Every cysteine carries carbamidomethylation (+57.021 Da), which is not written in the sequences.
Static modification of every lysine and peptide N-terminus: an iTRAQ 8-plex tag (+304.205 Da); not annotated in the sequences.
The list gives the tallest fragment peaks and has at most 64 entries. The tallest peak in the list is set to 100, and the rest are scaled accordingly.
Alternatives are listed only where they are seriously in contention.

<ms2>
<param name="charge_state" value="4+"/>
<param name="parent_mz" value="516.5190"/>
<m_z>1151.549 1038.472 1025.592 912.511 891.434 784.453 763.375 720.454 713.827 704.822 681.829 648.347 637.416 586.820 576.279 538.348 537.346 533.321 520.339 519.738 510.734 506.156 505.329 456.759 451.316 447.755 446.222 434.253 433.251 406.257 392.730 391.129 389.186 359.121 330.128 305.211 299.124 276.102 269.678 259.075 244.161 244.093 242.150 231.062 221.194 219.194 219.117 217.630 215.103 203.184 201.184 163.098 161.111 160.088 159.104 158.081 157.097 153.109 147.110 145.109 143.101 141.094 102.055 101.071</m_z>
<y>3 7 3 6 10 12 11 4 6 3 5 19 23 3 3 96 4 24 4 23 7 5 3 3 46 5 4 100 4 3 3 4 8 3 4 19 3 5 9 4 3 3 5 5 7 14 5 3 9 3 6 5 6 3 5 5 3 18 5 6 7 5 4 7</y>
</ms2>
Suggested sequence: EVDDQM(+15.99)LQM(+15.99)VSK [99%]
Precursor mass error: -3.2 ppm
Matched intensity: 73%
Backbone bonds with an ion: 11 of 11
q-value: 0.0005
Residues the ladder does not order: none
Fragment assignments: imm(Q) = 101.071, imm(E) = 102.055, VD internal = 215.103, DD internal = 231.062, LQ internal = 242.150, DQ internal = 244.093, y2++ = 269.678, QM(+15.99) internal = 276.102, whole tag = 305.211, VDD internal = 330.128, DDQ internal = 359.121, QM(+15.99)L internal = 389.186, DQM(+15.99) internal = 391.129, y4++ = 392.730, a1 = 406.257, b1 = 434.253, y5-H2O++ = 447.755, y1 = 451.316, y5++ = 456.759, a2 = 505.329, DDQM(+15.99) internal = 506.156, y2-H2O = 520.339, b2 = 533.321, y2 = 538.348, y7++ = 586.820, y3 = 637.416, b3 = 648.347, y4-CH4SO = 720.454, b4 = 763.375, y4 = 784.453, b5 = 891.434, y5 = 912.511, y6 = 1025.592, b6 = 1038.472, b7 = 1151.549

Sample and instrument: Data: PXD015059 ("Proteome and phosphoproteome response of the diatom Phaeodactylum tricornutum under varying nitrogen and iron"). Taxon: Phaeodactylum tricornutum. Sample conditions: material: cells. The digestion used trypsin. Instrument | LTQ Orbitrap Velos.